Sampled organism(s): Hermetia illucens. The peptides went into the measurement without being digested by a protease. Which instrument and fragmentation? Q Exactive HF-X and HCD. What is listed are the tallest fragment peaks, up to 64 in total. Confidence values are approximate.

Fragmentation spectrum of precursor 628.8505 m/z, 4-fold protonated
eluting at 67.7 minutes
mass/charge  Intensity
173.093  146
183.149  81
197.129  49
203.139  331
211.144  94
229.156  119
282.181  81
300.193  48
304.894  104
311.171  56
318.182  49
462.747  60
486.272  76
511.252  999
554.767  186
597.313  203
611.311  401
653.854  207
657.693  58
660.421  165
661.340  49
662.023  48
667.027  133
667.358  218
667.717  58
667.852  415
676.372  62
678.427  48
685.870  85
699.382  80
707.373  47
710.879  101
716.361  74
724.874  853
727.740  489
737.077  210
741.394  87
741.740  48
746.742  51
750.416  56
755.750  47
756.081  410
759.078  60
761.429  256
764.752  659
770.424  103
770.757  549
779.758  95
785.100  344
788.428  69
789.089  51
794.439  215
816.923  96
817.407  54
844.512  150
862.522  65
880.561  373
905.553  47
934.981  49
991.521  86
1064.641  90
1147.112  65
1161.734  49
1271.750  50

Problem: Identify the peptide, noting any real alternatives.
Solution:
1) AFRRNNFDSLLNPSPRLPITAI (almost certain, 99%)

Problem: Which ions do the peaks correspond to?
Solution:
- b8^2+, 511.252
- b12^2+, 724.874
- b20^3+, 770.757
- b11^2+, 667.852
- b10^2+, 611.311
- y8, 880.561
- y2, 203.139
- b17^3+ 13C, 667.358
- b21^3+, 794.439
- b19^3+, 737.077
- b9^2+, 554.767
- TA internal, 173.093
- b17^3+, 667.027
- b14^2+, 816.923
- LP internal, 211.144
- y10, 1064.641
- b6-H2O, 741.394
- LP-CO internal, 183.149
- b18^3+, 699.382
- b12-NH3^2+, 716.361
- b20-NH3^2+, 1147.112
- b16-NH3^2+, 934.981
- PRLPIT internal, 678.427

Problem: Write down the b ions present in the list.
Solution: b8, b9, b10, b11, b12, b14, b17, b18, b19, b20 and b21.

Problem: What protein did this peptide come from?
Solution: Myofilin (HERILL_LOCUS15006, A0A7R8V4S6), residues 271 to 292.